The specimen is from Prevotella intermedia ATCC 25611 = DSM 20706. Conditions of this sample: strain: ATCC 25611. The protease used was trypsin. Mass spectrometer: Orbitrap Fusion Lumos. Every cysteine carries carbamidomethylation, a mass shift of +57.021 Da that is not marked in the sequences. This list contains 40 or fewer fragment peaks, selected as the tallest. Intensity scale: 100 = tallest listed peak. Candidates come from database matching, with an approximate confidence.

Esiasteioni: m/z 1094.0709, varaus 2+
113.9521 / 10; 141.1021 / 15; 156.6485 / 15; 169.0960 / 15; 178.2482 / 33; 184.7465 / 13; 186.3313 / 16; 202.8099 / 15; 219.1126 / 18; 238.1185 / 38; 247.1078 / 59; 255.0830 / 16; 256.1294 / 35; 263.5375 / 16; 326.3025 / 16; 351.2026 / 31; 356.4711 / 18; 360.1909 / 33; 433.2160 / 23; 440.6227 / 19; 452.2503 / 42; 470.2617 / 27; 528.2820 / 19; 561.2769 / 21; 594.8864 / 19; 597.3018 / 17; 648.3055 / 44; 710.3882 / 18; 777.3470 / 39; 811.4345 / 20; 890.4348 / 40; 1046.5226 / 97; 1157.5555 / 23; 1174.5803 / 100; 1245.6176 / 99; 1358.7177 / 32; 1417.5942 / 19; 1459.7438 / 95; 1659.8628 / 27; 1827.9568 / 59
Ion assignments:
- PA-CO internal, 141.1021
- PA internal, 169.0960
- a2, 219.1126
- PAS-H2O internal, 238.1185
- b2, 247.1078
- PAS internal, 256.1294
- b3, 360.1909
- y4, 433.2160
- PASIT internal, 470.2617
- b5, 528.2820
- y6, 561.2769
- b6-H2O, 597.3018
- y7, 648.3055
- b7-H2O, 710.3882
- y8, 777.3470
- b8-H2O, 811.4345
- y9, 890.4348
- y11, 1046.5226
- y12-NH3, 1157.5555
- y12, 1174.5803
- y13, 1245.6176
- y15, 1459.7438
- y17, 1659.8628
- y19, 1827.9568
Leading candidate: (+26)-YGIPASITLAQGVLESGAGNSR
Confidence: high
Next best: -
Theoretical neutral mass: 2186.1331 Da; Explained intensity: 75%